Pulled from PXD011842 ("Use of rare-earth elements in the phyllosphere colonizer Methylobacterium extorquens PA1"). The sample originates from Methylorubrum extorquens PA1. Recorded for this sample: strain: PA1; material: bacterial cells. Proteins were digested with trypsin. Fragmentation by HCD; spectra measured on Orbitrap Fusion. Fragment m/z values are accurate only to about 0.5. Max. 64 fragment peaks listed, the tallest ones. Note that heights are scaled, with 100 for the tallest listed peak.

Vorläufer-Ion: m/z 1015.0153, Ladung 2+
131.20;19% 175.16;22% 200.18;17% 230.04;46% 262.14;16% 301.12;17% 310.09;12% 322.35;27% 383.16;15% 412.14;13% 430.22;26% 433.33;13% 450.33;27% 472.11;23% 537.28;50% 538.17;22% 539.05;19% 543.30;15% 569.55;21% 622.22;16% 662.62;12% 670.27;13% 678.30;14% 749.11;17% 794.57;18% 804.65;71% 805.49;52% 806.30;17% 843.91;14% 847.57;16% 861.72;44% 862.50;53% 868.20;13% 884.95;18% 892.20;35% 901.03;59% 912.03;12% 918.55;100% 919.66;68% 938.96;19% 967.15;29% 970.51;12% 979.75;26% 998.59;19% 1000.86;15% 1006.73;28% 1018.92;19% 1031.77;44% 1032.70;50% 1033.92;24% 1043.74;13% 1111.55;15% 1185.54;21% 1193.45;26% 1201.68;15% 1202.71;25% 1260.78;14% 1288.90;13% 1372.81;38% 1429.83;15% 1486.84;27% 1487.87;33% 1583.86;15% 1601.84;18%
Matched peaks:
mz,ion
175.16,y(1)
322.35,y(2)
450.33,y(4)
537.28,y(5)
804.65,y(8)
861.72,y(9)
918.55,y(10)
1031.77,y(11)
1201.68,y(13)
1372.81,y(16)
1429.83,y(17)
1486.84,y(18)
230.04,b(2)
301.12,b(3)
543.30,b(5)
998.59,b(12)
1111.55,b(13)
433.33,y(4)-NH3
1583.86,y(19)-NH3
412.14,b(4)-NH3
970.51,a(12)
538.17,y(5) isotope
919.66,y(10) isotope
Peptide candidates:
- TQAQNGGGGGGLLGGPGLSGAFR	99%
Mods: none
Chemical formula: C85H137N29O29
Precursor mass error: +1.2 ppm
Explained intensity: 44%
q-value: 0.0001
Protein match: Uncharacterized protein (BK022_27555, A0A1S1NKF1)
Location: 172-194
Organism: Methylorubrum extorquens
Stretches of unproven order: T1-Q2, Q4-N5, G11-L12, P16-L18, G20-A21